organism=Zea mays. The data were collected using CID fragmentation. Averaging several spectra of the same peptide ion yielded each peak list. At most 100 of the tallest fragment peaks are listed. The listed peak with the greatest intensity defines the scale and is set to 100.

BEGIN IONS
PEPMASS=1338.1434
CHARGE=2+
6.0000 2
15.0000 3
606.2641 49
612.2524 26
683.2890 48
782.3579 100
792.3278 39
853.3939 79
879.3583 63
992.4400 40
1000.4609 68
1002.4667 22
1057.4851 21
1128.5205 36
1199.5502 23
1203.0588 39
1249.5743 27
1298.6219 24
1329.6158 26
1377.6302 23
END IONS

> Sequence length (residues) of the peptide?
Number of residues: 28.

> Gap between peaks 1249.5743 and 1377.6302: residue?
A gap of 128.0559 fits glutamine (Q), residue mass 128.0586.

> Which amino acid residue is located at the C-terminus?
Lysine, K.

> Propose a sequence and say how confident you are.
GVNPDEAVAFGAAVQGSILSGEGGDETK
Probability: 99%

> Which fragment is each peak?
y(6) 606.2641
b(6) 612.2524
b(7) 683.2890
b(8) 782.3579
y(8) 792.3278
b(9) 853.3939
y(9) 879.3583
y(10) 992.4400
b(10) 1000.4609
b(11) 1057.4851
b(12) 1128.5205
b(13) 1199.5502
y(25)++ 1203.0588
y(13) 1249.5743
b(14) 1298.6219
precursor-NH3++ 1329.6158
y(14) 1377.6302